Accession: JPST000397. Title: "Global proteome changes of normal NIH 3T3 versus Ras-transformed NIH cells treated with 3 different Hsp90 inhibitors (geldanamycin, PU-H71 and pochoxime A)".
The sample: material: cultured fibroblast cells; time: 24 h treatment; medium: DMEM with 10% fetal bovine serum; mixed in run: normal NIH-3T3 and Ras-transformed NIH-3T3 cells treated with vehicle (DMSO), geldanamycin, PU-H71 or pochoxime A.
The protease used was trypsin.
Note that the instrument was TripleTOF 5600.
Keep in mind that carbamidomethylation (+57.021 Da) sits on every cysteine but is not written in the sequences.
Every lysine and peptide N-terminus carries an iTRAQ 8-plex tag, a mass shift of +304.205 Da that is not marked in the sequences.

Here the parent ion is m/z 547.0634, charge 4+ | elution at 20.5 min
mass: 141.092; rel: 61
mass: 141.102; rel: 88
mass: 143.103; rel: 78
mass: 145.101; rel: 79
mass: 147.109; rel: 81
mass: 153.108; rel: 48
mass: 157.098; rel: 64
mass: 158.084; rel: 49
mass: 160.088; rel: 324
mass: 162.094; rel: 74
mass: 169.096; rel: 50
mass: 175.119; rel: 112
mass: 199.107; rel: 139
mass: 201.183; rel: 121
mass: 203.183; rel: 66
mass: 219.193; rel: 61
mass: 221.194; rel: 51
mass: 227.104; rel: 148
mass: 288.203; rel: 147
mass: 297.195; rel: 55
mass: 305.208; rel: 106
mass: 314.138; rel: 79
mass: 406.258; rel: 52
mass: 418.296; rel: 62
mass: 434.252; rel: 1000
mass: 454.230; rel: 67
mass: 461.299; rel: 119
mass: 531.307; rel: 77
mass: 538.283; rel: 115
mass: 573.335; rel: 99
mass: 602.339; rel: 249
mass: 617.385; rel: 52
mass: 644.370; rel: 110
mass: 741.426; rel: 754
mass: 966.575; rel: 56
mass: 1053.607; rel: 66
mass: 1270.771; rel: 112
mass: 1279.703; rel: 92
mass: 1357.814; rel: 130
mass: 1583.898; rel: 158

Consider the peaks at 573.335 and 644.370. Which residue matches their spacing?
The match is alanine (A): gap 71.035, residue mass 71.037.

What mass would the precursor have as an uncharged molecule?
The neutral mass is 2184.224 Da, from (m/z − 1.00728) × 4.

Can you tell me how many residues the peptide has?
The peptide is 15 residues long.

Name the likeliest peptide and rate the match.
EPAPESPKPAGVEIR (0.99)

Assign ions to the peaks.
{"int PA-28": 141.10, "int GV": 157.10, "int PA": 169.10, "y1": 175.12, "int PE-28": 199.11, "int PE": 227.10, "y2": 288.20, "a1": 406.26, "b1": 434.25, "int PAGVE": 454.23, "b2": 531.31, "y5": 573.34, "b3": 602.34, "y6": 644.37, "y7": 741.43, "y9": 1270.77, "y10": 1357.81, "y12": 1583.90}

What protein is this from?
Dihydropyrimidinase-like 3 (Dpysl3, E9PWE8), residues 96 to 110.